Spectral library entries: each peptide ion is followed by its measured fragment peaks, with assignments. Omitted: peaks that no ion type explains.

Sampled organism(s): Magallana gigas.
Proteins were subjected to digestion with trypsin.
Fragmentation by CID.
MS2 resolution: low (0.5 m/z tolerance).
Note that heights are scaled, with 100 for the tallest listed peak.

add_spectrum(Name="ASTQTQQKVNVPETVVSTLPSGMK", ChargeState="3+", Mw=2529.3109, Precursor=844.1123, ms2=[(519.34, 61, "y5"), (520.44, 7, "y5 isotope"), (593.55, 27, "b11++"), (632.39, 25, "y6"), (633.40, 6, "y6 isotope"), (673.58, 52, "y13++"), (706.40, 4, "b13++"), (723.09, 5, "y14++"), (733.41, 24, "y7"), (734.58, 3, "y7 isotope"), (756.91, 8, "b14++"), (779.92, 3, "y15++"), (806.64, 75, "b15++"), (820.40, 32, "y8"), (821.47, 9, "y8 isotope"), (856.14, 15, "b16++"), (899.75, 27, "b17++"), (919.49, 50, "y9"), (920.60, 14, "y9 isotope"), (941.14, 19, "b18-H2O++"), (949.94, 19, "b18++"), (972.41, 6, "b9"), (997.53, 24, "b19-H2O++"), (1006.77, 100, "b19++"), (1086.51, 4, "b10"), (1119.69, 3, "y11"), (1185.57, 40, "b11"), (1192.88, 16, "b23++"), (1345.69, 20, "y13"), (1346.73, 10, "y13 isotope")])
ID confidence: confident, 99%

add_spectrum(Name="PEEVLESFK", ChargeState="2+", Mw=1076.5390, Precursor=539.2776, ms2=[(199.10, 13, "a2"), (227.22, 31, "b2"), (356.28, 18, "b3"), (381.27, 29, "y3"), (455.42, 18, "b4"), (510.17, 28, "y4"), (530.50, 64, "precursor-H2O++"), (568.29, 5, "b5"), (623.45, 24, "y5"), (624.50, 6, "y5 isotope"), (697.34, 12, "b6"), (698.49, 6, "b6 isotope"), (722.49, 29, "y6"), (723.49, 7, "y6 isotope"), (833.36, 6, "y7-H2O"), (851.43, 100, "y7"), (852.51, 15, "y7 isotope"), (980.47, 25, "y8")])
ID confidence: confident, 99%